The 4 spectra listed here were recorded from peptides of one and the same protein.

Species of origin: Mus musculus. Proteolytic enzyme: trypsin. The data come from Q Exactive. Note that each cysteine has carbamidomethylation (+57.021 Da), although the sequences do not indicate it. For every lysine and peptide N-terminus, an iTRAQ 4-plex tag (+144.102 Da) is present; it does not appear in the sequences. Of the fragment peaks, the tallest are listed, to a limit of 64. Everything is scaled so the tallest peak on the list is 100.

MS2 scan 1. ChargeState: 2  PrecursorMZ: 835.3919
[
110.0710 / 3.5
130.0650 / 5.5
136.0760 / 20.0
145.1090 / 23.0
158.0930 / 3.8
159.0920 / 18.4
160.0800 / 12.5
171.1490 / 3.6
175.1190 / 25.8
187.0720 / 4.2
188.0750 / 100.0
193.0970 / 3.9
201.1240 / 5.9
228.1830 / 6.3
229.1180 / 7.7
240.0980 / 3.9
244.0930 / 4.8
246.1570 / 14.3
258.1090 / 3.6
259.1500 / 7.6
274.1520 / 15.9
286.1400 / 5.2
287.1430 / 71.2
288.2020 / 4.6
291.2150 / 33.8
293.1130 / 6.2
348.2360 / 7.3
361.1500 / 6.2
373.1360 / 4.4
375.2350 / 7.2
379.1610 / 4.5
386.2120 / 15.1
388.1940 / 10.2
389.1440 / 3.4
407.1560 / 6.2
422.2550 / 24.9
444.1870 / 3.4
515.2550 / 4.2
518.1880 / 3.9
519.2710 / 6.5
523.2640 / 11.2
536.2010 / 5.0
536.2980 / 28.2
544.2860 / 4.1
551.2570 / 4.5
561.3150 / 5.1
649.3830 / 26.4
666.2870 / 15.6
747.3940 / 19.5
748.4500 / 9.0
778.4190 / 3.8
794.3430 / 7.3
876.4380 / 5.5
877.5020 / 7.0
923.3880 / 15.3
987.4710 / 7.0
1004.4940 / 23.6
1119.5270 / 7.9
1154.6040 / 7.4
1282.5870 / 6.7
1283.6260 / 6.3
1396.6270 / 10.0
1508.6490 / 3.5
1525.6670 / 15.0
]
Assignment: ENYN[+0.9840]QEWWSLR 0.99
Annotated peaks:
ion	m/z
y1	175.1190
y7	1004.4940
intact tag	145.1090
Y immonium	136.0760
y5	747.3940
W immonium	159.0920
b1	274.1520
b4	666.2870
b6	923.3880
a1	246.1570
a3	523.2640
b2	388.1940
y10	1396.6270
y8	1119.5270
b5	794.3430
y3	375.2350
y7-NH3	987.4710
y9	1282.5870
internal-YN[+0.9840]Q	407.1560
y6	876.4380
y4	561.3150
internal-YN[+0.9840]QE	536.2010
y2	288.2020
b3	551.2570
internal-N[+0.9840]QE	373.1360
y4-NH3	544.2860
y1-NH3	158.0930
internal-QEW	444.1870

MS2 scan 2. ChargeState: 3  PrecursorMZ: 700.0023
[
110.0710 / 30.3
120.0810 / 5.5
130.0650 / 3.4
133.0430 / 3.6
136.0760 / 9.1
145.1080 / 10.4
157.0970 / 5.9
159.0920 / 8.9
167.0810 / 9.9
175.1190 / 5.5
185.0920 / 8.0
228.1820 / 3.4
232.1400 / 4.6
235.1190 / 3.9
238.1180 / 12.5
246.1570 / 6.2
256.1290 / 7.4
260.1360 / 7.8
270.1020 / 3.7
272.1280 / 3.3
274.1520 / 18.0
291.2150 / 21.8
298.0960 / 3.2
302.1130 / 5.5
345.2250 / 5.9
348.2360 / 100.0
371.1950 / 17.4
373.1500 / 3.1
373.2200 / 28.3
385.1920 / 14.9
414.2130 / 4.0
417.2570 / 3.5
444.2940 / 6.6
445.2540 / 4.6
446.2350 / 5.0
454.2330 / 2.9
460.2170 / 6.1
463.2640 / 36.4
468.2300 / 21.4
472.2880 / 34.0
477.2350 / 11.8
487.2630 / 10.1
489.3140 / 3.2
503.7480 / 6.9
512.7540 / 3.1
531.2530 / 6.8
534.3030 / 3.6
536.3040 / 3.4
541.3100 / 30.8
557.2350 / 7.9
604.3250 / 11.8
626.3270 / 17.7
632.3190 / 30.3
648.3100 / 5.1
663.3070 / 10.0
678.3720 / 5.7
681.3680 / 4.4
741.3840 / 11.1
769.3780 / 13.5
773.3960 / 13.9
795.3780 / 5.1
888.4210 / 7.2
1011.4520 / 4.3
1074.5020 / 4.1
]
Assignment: EVVCHPSAWDFYN[+0.9840]GK 0.99
Annotated peaks:
ion	m/z
y2	348.2360
y3	463.2640
b3	472.2880
b4	632.3190
H immonium	110.0710
b2	373.2200
y1	291.2150
b7-H2O^2	468.2300
b1	274.1520
y4	626.3270
b5^2	385.1920
y5	773.3960
b5	769.3780
internal-PSA-H2O	238.1180
b7^2	477.2350
a4	604.3250
a5	741.3840
intact tag	145.1080
b10^2	663.3070
internal-PS-H2O	167.0810
Y immonium	136.0760
W immonium	159.0920
internal-PS	185.0920
internal-PSAWD	557.2350
internal-PSA	256.1290
y6	888.4210
b8-H2O^2	503.7480
a3	444.2940
a1	246.1570
a2	345.2250
internal-PS-CO	157.0970
F immonium	120.0810
internal-WD	302.1130
y3-NH3	446.2350
y3-H2O	445.2540
y7	1074.5020
internal-HP	235.1190
internal-CH-CO	270.1020
C(cam) immonium	133.0430
internal-CH	298.0960
internal-AWD	373.1500
b8^2	512.7540

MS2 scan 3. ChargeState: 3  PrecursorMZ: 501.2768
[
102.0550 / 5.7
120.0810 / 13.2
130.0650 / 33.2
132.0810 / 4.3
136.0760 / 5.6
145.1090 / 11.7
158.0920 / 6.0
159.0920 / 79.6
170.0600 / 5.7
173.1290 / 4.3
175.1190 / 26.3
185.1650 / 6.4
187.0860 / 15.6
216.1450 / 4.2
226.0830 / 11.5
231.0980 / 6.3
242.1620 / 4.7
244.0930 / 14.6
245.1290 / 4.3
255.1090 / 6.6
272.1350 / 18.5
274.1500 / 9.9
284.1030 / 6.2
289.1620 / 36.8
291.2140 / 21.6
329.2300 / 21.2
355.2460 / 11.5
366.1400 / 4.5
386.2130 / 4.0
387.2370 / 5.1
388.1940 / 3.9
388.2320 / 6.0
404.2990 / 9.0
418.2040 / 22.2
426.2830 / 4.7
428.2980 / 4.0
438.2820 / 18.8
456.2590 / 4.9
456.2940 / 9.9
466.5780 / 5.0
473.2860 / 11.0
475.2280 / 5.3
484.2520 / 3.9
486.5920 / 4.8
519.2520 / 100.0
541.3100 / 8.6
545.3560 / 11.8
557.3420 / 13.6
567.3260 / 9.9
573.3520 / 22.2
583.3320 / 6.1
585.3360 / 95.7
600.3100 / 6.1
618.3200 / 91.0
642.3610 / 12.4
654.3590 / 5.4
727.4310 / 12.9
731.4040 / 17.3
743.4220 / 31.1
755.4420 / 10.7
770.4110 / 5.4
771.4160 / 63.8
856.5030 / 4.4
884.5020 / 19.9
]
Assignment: PLTEWLVTENR 0.99
Annotated peaks:
ion	m/z
y4	519.2520
b4	585.3360
y5	618.3200
W immonium	159.0920
b5	771.4160
y2	289.1620
a5	743.4220
y1	175.1190
y3	418.2040
b6	884.5020
b3-H2O	438.2820
y2-NH3	272.1350
y6	731.4040
internal-EN	244.0930
a4	557.3420
intact tag	145.1090
b2	355.2460
internal-EN-H2O	226.0830
b4-H2O	567.3260
b3	456.2940
internal-TE	231.0980
y5-H2O	600.3100
y1-NH3	158.0920
E immonium	102.0550
b1	242.1620
a6	856.5030
a3	428.2980

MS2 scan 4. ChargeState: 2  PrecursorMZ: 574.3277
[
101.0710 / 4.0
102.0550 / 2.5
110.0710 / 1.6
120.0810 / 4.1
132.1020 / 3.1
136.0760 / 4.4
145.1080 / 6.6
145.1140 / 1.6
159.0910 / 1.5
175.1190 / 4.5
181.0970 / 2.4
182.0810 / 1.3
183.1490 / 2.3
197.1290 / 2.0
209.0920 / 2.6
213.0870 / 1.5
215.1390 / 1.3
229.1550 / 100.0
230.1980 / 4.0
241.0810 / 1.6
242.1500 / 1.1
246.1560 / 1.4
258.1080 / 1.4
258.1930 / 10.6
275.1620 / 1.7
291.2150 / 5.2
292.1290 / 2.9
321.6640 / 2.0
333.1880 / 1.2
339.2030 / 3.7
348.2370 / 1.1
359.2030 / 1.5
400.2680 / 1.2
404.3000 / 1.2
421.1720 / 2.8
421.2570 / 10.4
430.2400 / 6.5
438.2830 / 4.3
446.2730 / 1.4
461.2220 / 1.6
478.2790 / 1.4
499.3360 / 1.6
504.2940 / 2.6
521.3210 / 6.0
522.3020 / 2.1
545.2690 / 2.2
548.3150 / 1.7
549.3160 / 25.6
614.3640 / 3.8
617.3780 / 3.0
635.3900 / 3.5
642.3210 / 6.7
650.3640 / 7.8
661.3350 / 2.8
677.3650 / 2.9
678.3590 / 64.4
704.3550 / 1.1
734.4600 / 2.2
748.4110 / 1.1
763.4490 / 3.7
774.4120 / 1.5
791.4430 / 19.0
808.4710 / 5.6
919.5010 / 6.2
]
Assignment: LYQELQPL 0.99
Annotated peaks:
ion	m/z
y2	229.1550
b4	678.3590
b3	549.3160
b5	791.4430
b1	258.1930
b2	421.2570
a4	650.3640
intact tag	145.1080
b6	919.5010
a3	521.3210
Y immonium	136.0760
Q immonium	101.0710
a1	230.1980
y3-H2O	339.2030
a5	763.4490
y1	132.1020
internal-YQ	292.1290
b4-NH3	661.3350
internal-YQE	421.1720
E immonium	102.0550
b5-NH3	774.4120
internal-QE	258.1080
internal-LQ	242.1500

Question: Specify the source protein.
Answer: Angiotensin-converting enzyme (Ace, P09470).

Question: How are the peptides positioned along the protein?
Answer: LYQELQPL (846-853), EVVCHPSAWDFYNGK (959-973), ENYNQEWWSLR (1089-1099), PLTEWLVTENR (1208-1218).

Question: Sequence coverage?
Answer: 3% of the protein: 45 of 1312 residues.